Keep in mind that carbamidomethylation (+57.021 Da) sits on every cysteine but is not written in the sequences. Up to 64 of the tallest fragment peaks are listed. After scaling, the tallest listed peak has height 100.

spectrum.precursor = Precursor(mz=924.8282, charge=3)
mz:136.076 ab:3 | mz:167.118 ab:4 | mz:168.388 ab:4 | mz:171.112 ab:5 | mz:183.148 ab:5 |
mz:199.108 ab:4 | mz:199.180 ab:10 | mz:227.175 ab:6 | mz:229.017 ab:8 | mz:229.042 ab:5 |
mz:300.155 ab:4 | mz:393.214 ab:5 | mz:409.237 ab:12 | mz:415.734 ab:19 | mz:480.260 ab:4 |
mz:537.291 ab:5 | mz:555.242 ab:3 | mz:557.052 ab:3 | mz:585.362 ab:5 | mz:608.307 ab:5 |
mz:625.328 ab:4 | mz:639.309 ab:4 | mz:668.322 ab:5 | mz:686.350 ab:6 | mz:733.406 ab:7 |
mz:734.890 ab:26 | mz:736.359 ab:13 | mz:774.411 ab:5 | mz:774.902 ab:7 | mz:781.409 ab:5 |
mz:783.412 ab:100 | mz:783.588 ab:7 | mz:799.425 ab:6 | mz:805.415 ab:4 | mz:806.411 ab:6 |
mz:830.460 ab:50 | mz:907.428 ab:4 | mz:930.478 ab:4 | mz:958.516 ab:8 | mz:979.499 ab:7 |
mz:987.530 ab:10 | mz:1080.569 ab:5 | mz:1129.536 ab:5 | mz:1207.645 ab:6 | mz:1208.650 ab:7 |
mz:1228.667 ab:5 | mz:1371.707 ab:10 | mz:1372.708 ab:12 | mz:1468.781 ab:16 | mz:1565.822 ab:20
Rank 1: LLEGSLGEPTPLPPPTSQQPPVGAPHR
Assignment confidence: highly likely
Lower-ranked matches: none
Precursor error: +0.8 ppm
Intensity explained: 81%
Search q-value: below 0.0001
Protein match: Protein bassoon (BSN, Q9UPA5)
Residues: 520-546
Species: Homo sapiens
Measured neutral mass: 2771.463 Da
Order not fixed by the main ion series: E3-L6, G7-E8, P9-L12, P15-Q18, P21-V22, P25-R27
Labelled peaks:
- 171.11: int(LG)
- 199.11: int(PT)
- 199.18: a2
- 227.18: b2
- 300.16: int(LEG)
- 393.21: int(PPPT)
- 409.24: y3
- 415.73: y8²⁺
- 480.26: y4
- 537.29: y5
- 608.31: int(PPPTSQ)
- 639.31: int(PPTSQQ)
- 686.35: y13²⁺
- 733.41: y7
- 734.89: y14²⁺
- 774.41: y15-H2O²⁺
- 774.90: y15-NH3²⁺
- 781.41: b8-H2O
- 783.41: y15²⁺
- 799.43: b8
- 830.46: y8
- 930.48: y18-NH3²⁺
- 958.52: y9
- 979.50: b10-H2O
- 987.53: y19²⁺
- 1080.57: y21²⁺
- 1207.65: b12
- 1208.65: b12 iso1
- 1371.71: y13
- 1372.71: y13 iso1
- 1468.78: y14
- 1565.82: y15

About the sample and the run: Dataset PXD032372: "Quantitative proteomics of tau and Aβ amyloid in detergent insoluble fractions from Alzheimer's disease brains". Taxonomy: Homo sapiens. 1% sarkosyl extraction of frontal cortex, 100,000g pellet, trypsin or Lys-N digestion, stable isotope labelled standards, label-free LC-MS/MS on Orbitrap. Conditions of this sample: material: frontal cortex; clinical group: Alzheimer's disease. Protein digestion was performed with trypsin. Run on Orbitrap Eclipse, fragmented with HCD.